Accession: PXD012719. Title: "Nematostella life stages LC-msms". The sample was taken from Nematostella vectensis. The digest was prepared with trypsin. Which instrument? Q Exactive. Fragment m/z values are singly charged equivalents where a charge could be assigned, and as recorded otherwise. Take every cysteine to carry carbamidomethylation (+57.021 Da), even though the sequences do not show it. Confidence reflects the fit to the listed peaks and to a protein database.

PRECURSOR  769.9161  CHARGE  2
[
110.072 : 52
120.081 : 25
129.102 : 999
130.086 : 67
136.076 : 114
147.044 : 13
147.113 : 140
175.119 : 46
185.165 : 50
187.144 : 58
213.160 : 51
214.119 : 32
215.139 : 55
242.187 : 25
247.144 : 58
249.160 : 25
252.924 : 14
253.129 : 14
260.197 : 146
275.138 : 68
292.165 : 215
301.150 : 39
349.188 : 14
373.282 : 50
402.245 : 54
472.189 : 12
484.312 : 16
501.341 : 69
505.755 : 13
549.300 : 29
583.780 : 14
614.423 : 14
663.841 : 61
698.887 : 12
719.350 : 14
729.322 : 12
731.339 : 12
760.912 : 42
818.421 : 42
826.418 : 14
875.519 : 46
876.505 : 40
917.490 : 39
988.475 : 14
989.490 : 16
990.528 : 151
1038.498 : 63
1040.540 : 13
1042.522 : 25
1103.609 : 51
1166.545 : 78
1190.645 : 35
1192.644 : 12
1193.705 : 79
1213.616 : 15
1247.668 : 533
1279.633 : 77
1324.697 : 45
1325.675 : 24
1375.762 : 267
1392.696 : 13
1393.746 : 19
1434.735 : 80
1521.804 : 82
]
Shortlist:
1. YKGSIDCTIQILK (confidence 99%)
Precursor error: +0.2 ppm
Bonds covered: 10 of 12
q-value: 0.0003
Precursor neutral mass: 1537.818 Da
Peak annotations:
[
110.072 : 52 (?)
120.081 : 25 (?)
129.102 : 999 (y1-H2O)
130.086 : 67 (y1-NH3)
136.076 : 114 (Y immonium)
147.044 : 13 (?)
147.113 : 140 (y1)
175.119 : 46 (?)
185.165 : 50 (?)
187.144 : 58 (int. TI-CO)
213.160 : 51 (?)
214.119 : 32 (?)
215.139 : 55 (int. TI)
242.187 : 25 (y2-H2O)
247.144 : 58 (?)
249.160 : 25 (?)
252.924 : 14 (?)
253.129 : 14 (?)
260.197 : 146 (y2)
275.138 : 68 (b2-NH3)
292.165 : 215 (b2)
301.150 : 39 (?)
349.188 : 14 (b3)
373.282 : 50 (y3)
402.245 : 54 (?)
472.189 : 12 (?)
484.312 : 16 (y4-NH3)
501.341 : 69 (y4)
505.755 : 13 (?)
549.300 : 29 (b5)
583.780 : 14 (b10²⁺)
614.423 : 14 (y5)
663.841 : 61 (?)
698.887 : 12 (?)
719.350 : 14 (?)
729.322 : 12 (?)
731.339 : 12 (?)
760.912 : 42 (precursor-H2O²⁺)
818.421 : 42 (?)
826.418 : 14 (?)
875.519 : 46 (?)
876.505 : 40 (?)
917.490 : 39 (?)
988.475 : 14 (?)
989.490 : 16 (?)
990.528 : 151 (y8)
1038.498 : 63 (b9)
1040.540 : 13 (?)
1042.522 : 25 (?)
1103.609 : 51 (y9)
1166.545 : 78 (b10)
1190.645 : 35 (y10)
1192.644 : 12 (?)
1193.705 : 79 (?)
1213.616 : 15 (?)
1247.668 : 533 (y11)
1279.633 : 77 (b11)
1324.697 : 45 (?)
1325.675 : 24 (?)
1375.762 : 267 (y12)
1392.696 : 13 (?)
1393.746 : 19 (?)
1434.735 : 80 (?)
1521.804 : 82 (?)
]